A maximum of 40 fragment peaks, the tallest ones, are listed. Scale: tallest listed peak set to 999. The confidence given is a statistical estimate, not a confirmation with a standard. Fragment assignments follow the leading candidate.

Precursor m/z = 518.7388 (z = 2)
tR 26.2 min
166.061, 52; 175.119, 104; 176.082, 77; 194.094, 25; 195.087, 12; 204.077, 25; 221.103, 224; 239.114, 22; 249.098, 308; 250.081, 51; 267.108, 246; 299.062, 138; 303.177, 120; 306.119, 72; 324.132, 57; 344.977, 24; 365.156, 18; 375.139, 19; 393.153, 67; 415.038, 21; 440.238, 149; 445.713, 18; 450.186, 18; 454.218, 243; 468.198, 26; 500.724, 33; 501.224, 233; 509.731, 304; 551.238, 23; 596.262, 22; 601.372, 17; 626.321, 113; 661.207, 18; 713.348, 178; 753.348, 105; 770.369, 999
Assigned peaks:
ion	m/z
y(1)	175.119
int. HG	195.087
a(2)	239.114
b(2)-H2O	249.098
b(2)	267.108
y(2)	303.177
b(3)-H2O	306.119
b(3)	324.132
b(4)-H2O	393.153
y(3)	440.238
y(7)++	454.218
int. HGSW	468.198
p-H2O++	509.731
y(4)	626.321
y(5)	713.348
y(6)-NH3	753.348
y(6)	770.369
Best match: EHGSWHQR (almost certain, 99%)
Modifications: none
Matched intensity: 75%
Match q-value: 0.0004
Stretches of unproven order: none

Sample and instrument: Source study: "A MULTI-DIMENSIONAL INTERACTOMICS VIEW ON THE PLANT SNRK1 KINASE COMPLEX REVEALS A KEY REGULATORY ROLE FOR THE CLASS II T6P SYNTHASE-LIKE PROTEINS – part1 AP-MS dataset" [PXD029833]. Material from Arabidopsis thaliana was analysed. The study maps the protein interaction landscape of the plant SnRK1 kinase complex in Arabidopsis. This part holds affinity purification–mass spectrometry runs of GSrhino-tagged SnRK1 subunits and interactors, expressed in cell cultures or seedlings, with some experiments using DSP cross-linking or digitonin. Proteins were cut into peptides with trypsin.